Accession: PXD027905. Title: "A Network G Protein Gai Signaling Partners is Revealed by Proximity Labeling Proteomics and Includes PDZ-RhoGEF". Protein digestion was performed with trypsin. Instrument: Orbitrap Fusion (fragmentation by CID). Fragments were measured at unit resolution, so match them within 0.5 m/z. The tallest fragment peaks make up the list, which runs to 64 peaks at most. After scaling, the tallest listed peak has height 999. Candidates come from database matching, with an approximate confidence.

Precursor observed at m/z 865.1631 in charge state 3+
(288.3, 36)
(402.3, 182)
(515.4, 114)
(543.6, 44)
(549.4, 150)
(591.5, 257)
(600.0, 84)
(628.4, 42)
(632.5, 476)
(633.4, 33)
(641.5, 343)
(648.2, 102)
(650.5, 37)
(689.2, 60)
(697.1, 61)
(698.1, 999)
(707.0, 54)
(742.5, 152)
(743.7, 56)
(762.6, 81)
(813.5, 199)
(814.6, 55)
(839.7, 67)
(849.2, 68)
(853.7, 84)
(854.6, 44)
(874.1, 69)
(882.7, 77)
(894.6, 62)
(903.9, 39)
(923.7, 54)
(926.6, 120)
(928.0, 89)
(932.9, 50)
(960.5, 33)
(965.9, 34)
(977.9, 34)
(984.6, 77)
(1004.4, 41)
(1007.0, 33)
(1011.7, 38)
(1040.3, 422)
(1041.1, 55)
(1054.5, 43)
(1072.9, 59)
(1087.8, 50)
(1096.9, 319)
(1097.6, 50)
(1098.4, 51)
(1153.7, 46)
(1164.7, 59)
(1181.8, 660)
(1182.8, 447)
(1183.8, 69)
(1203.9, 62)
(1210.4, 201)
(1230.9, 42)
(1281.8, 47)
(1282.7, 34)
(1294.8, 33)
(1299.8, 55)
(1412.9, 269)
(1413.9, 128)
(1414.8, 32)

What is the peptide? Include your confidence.
[+229.1629]-LSLPDNDLTTLPASIANLINLR (0.99)

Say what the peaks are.
288.3 [y2]; 402.3 [y3]; 515.4 [y4]; 543.6 [b3]; 549.4 [b8²⁺]; 591.5 [y11²⁺]; 600.0 [b9²⁺]; 628.4 [y5]; 648.2 [y12²⁺]; 698.1 [b11-H2O²⁺]; 707.0 [b11²⁺]; 742.5 [y6]; 743.7 [y6 M+1]; 813.5 [y7]; 814.6 [y7 M+1]; 926.6 [y8 or b16²⁺]; 984.6 [b7]; 1040.3 [b18²⁺]; 1087.8 [b19-H2O²⁺]; 1096.9 [b19²⁺]; 1097.6 [b8]; 1153.7 [b20²⁺]; 1164.7 [y11-NH3]; 1181.8 [y11]; 1182.8 [y11 M+1]; 1210.4 [b21²⁺]; 1281.8 [b10-H2O]; 1294.8 [y12]; 1299.8 [b10]; 1412.9 [b11]; 1413.9 [b11 M+1]